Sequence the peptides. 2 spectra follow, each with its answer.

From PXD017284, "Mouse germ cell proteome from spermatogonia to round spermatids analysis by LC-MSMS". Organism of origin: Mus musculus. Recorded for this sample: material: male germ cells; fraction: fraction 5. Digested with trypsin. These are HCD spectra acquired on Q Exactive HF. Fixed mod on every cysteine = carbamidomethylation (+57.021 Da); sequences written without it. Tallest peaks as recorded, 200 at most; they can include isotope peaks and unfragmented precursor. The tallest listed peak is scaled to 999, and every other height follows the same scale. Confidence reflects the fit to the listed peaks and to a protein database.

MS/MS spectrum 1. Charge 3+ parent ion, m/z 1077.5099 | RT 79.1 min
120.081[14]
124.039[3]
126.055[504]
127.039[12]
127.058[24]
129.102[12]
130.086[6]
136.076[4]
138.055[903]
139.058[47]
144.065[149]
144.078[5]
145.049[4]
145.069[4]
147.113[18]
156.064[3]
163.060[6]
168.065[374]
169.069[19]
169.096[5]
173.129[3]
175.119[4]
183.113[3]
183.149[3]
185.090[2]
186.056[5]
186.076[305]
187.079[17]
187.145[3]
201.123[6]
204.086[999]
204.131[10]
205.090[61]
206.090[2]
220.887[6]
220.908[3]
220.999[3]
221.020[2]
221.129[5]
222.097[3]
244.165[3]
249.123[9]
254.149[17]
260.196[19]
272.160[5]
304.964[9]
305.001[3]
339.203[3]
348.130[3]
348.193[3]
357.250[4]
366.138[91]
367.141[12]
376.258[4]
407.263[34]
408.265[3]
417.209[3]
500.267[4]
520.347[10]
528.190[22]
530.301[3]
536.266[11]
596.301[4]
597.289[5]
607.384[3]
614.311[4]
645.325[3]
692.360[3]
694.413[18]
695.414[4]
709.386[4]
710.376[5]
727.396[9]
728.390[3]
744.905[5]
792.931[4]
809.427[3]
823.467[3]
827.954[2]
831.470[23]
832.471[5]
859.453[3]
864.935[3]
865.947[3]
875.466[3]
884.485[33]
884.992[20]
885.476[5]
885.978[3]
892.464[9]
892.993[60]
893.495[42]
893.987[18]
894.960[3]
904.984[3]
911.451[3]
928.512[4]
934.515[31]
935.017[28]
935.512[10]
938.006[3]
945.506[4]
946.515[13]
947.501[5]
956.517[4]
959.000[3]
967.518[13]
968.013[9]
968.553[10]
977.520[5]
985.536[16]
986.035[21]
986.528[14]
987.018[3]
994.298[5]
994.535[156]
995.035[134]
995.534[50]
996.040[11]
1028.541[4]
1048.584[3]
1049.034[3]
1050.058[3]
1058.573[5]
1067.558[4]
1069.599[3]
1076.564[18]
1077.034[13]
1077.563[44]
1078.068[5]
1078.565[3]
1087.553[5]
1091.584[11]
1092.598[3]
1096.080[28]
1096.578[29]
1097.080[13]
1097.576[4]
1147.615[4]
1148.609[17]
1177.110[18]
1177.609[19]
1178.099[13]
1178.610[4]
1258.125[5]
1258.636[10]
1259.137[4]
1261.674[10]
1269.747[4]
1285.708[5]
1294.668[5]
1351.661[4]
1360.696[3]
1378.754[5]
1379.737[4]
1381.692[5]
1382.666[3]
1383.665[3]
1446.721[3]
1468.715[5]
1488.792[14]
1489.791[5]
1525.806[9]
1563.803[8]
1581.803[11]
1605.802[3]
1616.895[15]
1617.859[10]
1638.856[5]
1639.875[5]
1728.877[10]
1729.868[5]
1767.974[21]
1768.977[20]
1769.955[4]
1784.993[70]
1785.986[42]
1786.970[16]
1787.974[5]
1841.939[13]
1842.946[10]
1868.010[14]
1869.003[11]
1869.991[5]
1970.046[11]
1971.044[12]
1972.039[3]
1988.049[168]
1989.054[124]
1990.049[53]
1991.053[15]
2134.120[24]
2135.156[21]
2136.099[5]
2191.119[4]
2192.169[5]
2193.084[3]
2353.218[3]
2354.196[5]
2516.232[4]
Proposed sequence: LSALDNLLN[Glycan:HexNAc4Hex3Fuc1]HSSIFLK as its M+1 isotope
Reliability: 90%
Also possible: n/a
Modified residues: an N-glycan of composition HexNAc4Hex3Fuc1 on N9; Monoisotopic mass: 3228.5171 Da; Bond coverage: 5 of 15; Order not fixed by the main ion series: L1-N9, S11-I13
Peak labels: imm. F 120.081, y1-H2O+ 129.102, ox HexNAc fragment 138.055, ox HexNAc fragment M+1 139.058, ox HexNAc fragment 144.065, ox HexNAc fragment M+1 145.069, y1+ 147.113, ox HexNAc-2H2O 168.065, ox HexNAc-2H2O M+1 169.069, internal SI-CO 173.129, internal SI-H2O 183.113, ox HexNAc-H2O 186.076, ox HexNAc-H2O M+1 187.079, internal SI 201.123, ox HexNAc 204.086, ox HexNAc M+1 205.090, b3-H2O+ 254.149, y2+ 260.196, internal SAL 272.160, internal SIF 348.193, ox HexHexNAc 366.138, ox HexHexNAc M+1 367.141, y3+ 407.263, y3+ M+1 408.265, ox Hex2HexNAc 528.190, y6+ 694.413, y6+ M+1 695.414, y7+ 831.470, y7+ M+1 832.471, Y0++ 892.993, Y0++ M+1 893.495, Y1++ 994.535, Y1++ M+1 995.035, Y1++ M+2 995.534, Y1++ M+3 996.040, b10+ 1091.584, Y2++ 1096.080, Y2++ M+1 1096.578, Y2++ M+2 1097.080, Y2++ M+3 1097.576, Y3++ 1177.110, Y3++ M+1 1177.609, Y0+ 1784.993, Y0+ M+1 1785.986, Y1+Fuc+ 2134.120

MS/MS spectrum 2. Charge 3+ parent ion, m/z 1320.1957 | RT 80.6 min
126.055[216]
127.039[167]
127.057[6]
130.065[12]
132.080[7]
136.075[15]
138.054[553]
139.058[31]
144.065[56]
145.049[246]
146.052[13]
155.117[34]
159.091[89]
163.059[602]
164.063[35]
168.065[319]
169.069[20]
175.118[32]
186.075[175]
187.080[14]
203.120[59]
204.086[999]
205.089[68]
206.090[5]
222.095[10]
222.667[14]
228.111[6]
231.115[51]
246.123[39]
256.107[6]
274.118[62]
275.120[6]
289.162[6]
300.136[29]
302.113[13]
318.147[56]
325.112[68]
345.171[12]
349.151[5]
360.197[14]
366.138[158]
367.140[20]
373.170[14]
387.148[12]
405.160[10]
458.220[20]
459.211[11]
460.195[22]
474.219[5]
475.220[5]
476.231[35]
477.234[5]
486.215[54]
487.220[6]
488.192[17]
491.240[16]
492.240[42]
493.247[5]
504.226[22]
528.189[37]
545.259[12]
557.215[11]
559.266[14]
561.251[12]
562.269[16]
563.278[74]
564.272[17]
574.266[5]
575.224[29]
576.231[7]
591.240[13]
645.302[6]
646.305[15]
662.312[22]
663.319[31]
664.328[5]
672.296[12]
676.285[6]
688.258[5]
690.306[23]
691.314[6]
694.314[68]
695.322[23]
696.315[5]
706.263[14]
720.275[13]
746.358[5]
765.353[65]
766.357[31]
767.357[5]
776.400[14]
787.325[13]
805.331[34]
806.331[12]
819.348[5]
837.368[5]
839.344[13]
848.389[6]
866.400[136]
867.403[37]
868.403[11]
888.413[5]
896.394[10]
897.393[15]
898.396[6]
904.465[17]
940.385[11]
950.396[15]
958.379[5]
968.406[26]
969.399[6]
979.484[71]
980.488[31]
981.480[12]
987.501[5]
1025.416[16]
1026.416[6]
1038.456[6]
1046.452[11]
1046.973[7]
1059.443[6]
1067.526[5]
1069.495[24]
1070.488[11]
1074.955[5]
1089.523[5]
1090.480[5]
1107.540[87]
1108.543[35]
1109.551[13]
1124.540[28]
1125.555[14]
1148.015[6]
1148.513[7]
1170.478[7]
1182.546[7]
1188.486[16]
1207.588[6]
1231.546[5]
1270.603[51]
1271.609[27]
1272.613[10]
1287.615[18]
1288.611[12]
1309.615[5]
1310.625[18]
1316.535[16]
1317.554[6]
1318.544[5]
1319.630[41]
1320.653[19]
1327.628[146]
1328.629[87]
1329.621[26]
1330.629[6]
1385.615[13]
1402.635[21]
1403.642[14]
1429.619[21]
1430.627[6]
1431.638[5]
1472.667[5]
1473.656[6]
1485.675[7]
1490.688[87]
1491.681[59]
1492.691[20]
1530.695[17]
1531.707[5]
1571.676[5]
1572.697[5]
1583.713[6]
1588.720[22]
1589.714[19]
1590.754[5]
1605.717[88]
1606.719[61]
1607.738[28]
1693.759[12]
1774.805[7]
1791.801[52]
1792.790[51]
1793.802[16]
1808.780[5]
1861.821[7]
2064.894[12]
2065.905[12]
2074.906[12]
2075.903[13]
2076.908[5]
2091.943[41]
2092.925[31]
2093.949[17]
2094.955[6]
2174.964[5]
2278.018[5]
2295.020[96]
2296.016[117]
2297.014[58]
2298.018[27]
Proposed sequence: VMSWWDYGYQITAMAN[Glycan:HexNAc2Hex9]R as its M+2 isotope
Reliability: 90%
Also possible: n/a
Modified residues: an N-glycan of composition HexNAc2Hex9 on N16; Monoisotopic mass: 3955.5684 Da; Bond coverage: 14 of 16; Order not fixed by the main ion series: V1-M2, A15-N16
Peak labels: imm. Y 136.075, ox HexNAc fragment 138.054, ox HexNAc fragment M+1 139.058, ox HexNAc fragment 144.065, imm. W 159.091, ox HexNAc-2H2O 168.065, ox HexNAc-2H2O M+1 169.069, y1+ 175.118, ox HexNAc-H2O 186.075, ox HexNAc-H2O M+1 187.080, a2+ 203.120, ox HexNAc 204.086, ox HexNAc M+1 205.089, b2+ 231.115, y4++ 246.123, internal SW-H2O 256.107, internal SW 274.118, internal SW M+1 275.120, b3-H2O+ 300.136, internal WD 302.113, b3+ 318.147, internal GYQ 349.151, y3+ 360.197, ox HexHexNAc 366.138, ox HexHexNAc M+1 367.140, internal MSW-H2O 387.148, internal MSW 405.160, internal SWW 460.195, a4+ 476.231, a4+ M+1 477.234, b4-H2O+ 486.215, b4-H2O+ M+1 487.220, internal WWD 488.192, y4+ 491.240, b4+ 504.226, ox Hex2HexNAc 528.189, y5+ 562.269, internal SWWD 575.224, internal SWWD M+1 576.231, internal MSWW 591.240, y6-NH3+ 646.305, a5+ 662.312, y6+ 663.319, y6+ M+1 664.328, b5-H2O+ 672.296, b5+ 690.306, b5+ M+1 691.314, y7+ 776.400, b6-H2O+ 787.325, b6+ 805.331, b6+ M+1 806.331, y8+ 904.465, b7-H2O+ 950.396, b7+ 968.406, b8+ 1025.416, b8+ M+1 1026.416, y10+ 1124.540, b9+ 1188.486, y11+ 1287.615, y11+ M+1 1288.611, b10+ 1316.535, y12-NH3+ 1385.615, y12+ 1402.635, y12+ M+1 1403.642, b11+ 1429.619, b11+ M+1 1430.627, b11+ M+2 1431.638, y13+ 1588.720, y13+ M+1 1589.714, Y0+ 2091.943, Y1+ 2295.020, Y1+ M+1 2296.016, Y1+ M+2 2297.014, Y1+ M+3 2298.018